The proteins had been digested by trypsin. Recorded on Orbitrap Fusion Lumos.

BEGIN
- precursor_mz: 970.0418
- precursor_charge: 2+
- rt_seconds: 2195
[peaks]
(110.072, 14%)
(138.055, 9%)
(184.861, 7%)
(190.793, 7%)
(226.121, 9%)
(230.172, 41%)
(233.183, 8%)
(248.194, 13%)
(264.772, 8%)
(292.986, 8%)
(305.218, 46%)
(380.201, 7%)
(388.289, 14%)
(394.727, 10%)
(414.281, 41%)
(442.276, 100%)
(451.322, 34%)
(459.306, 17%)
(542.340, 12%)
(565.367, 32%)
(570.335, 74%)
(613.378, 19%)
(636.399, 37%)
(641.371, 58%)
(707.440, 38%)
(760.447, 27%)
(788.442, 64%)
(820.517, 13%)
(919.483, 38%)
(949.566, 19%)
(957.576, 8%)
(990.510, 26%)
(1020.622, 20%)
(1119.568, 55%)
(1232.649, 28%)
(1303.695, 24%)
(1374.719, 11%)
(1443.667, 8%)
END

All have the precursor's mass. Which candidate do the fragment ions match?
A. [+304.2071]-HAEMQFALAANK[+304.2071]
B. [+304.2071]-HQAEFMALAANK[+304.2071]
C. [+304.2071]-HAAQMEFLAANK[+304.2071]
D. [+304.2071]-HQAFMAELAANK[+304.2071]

D, which is [+304.2071]-HQAFMAELAANK[+304.2071].

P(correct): 0.99
Identified fragments:
y1 451.322
y2 565.367
y3 636.399
y4 707.440
y5 820.517
y6 949.566
b1 442.276
b2 570.335
b3 641.371
b4 788.442
b5 919.483
b6 990.510
b7 1119.568
b8 1232.649
b9 1303.695
b10 1374.719
a1 414.281
a2 542.340
a3 613.378
a4 760.447
immonium H 110.072
whole tag 305.218